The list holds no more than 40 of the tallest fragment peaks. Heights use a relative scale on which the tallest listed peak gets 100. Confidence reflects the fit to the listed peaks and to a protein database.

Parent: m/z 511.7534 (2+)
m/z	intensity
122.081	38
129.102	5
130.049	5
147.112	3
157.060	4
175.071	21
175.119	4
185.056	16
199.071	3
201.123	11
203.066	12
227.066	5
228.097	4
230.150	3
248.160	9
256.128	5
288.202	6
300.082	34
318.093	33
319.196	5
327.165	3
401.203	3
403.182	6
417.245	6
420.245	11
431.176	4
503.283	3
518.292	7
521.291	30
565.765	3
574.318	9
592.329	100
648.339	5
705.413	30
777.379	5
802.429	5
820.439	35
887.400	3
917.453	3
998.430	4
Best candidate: DSDIATTATK
ID confidence: 99%
Formula: C41H71N11O19
Monoisotopic mass: 1021.4928 Da
Precursor mass error: -0.5 ppm
Explained intensity: 75%
Backbone bonds with an ion: 8 of 9
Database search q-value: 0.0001
Protein: Large ribosomal subunit protein uL18 (rplR, Q99S37)
Position in protein: 60-69
Protein's organism: Staphylococcus aureus
Measured neutral mass: 1021.492 Da
Stretches of unproven order: D1-S2
Fragment matches:
122.081	38	none
129.102	5	y1-H2O
130.049	5	none
147.112	3	y1
157.060	4	none
175.071	21	a2
175.119	4	none
185.056	16	b2-H2O
199.071	3	none
201.123	11	none
203.066	12	b2
227.066	5	none
228.097	4	none
230.150	3	y2-H2O
248.160	9	y2
256.128	5	none
288.202	6	none
300.082	34	b3-H2O
318.093	33	b3
319.196	5	y3
327.165	3	none
401.203	3	int DIAT
403.182	6	a4
417.245	6	none
420.245	11	y4
431.176	4	b4
503.283	3	y5-H2O
518.292	7	none
521.291	30	y5
565.765	3	none
574.318	9	y6-H2O
592.329	100	y6
648.339	5	none
705.413	30	y7
777.379	5	none
802.429	5	y8-H2O
820.439	35	y8
887.400	3	none
917.453	3	none
998.430	4	none

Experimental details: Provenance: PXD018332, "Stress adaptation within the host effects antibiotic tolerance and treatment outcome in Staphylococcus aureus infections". The sample was obtained from Staphylococcus aureus. Conditions of this sample: extract: insoluble protein fraction, trypsin digest. The digesting enzyme was trypsin. The mass spectrometer used for acquisition was Q Exactive.